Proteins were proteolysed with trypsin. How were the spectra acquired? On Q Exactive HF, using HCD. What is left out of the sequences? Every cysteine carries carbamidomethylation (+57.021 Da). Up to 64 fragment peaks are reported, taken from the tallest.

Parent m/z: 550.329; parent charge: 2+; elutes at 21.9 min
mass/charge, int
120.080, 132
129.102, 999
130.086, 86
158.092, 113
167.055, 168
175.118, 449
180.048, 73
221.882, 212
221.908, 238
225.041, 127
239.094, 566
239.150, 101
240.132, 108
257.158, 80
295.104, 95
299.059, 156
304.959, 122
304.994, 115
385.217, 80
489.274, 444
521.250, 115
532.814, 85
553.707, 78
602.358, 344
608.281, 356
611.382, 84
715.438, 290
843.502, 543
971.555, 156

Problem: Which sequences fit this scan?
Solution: KQQLLATAAR
Match confidence: 99%

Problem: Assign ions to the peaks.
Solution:
- 175.118: y1
- 489.274: y5
- 602.358: y6
- 715.438: y7
- 843.502: y8
- 971.555: y9
- 257.158: b2
- 385.217: b3
- 611.382: b5
- 158.092: y1-NH3
- 239.150: b2-H2O
- 240.132: b2-NH3